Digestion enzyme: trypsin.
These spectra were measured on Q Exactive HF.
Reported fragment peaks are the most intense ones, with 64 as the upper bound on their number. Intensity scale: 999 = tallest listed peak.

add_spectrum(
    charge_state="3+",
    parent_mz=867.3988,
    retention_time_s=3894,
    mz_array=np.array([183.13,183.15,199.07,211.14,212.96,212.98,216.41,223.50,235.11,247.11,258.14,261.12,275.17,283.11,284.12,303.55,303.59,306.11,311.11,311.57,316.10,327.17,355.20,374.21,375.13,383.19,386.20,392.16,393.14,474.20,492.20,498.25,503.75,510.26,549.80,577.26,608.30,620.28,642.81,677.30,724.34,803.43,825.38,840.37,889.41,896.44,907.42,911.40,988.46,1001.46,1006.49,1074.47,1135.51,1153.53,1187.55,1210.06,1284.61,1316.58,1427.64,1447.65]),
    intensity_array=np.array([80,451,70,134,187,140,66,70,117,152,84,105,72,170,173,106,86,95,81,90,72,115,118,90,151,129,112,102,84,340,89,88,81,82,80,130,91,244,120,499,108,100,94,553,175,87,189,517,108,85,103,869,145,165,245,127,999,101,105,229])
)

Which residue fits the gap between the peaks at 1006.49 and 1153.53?
Between the peaks lies a gap of 147.04, matching methionine (M) with oxidation, for which the residue mass is 147.04.

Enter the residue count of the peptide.
Residues: 23.

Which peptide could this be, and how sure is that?
SAM(ox)SVQSSLVM(ox)YPIYAYGSEEQK
Probability: 99%

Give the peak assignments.
275.17  y2+
677.30  y6+
840.37  y7+
911.40  y8+
1074.47  y9+
1187.55  y10+
1284.61  y11+
642.81  y11++
1447.65  y12+
724.34  y12++
306.11  b3+
393.14  b4+
492.20  b5+
620.28  b6+
907.42  b9+
1006.49  b10+
1153.53  b11+
1316.58  b12+
258.14  y2-NH3+
386.20  y3-H2O+
375.13  b4-H2O+
474.20  b5-H2O+
889.41  b9-H2O+
988.46  b10-H2O+
1135.51  b11-H2O+
183.15  int(PI-CO)
211.14  int(PI)
235.11  int(YA)
247.11  int(VM(ox))
261.12  int(YP)
283.11  int(M(ox)Y-CO)
311.11  int(M(ox)Y)
374.21  int(YPI)

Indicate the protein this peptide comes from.
Glutaryl-CoA dehydrogenase, mitochondrial (GCDH, Q2KHZ9), residues 139 to 161.

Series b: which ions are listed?
b3, b4, b5, b6, b9, b10, b11 and b12.

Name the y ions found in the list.
y2, y6, y7, y8, y9, y10, y11 and y12.

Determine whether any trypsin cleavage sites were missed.
Zero.